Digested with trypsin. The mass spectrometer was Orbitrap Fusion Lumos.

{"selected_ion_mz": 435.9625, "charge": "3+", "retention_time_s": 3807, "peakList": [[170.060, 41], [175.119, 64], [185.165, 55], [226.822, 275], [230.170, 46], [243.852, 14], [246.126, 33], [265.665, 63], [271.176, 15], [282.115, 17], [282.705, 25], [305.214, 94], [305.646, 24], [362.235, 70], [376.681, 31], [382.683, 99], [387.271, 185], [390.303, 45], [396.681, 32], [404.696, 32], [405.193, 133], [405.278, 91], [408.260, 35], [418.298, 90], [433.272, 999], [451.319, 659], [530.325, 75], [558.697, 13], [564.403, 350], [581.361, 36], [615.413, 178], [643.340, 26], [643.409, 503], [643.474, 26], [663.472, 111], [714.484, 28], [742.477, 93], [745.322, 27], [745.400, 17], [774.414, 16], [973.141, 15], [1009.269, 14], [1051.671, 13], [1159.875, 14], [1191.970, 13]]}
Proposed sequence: [TMTpro]-GAPIVIK[TMTpro] [high]
Mass error: -1.6 ppm
Matched intensity: 68%
Precursor neutral mass: 1304.866 Da
Order not fixed by the main ion series: none
Matched peaks:
y2++: 282.705
intact tag: 305.214
b1+: 362.235
a2+: 405.278
b2+: 433.272
y1+: 451.319
b3+: 530.325
y2+: 564.403
a4+: 615.413
b4+: 643.409
y3+: 663.472
a5+: 714.484
b5+: 742.477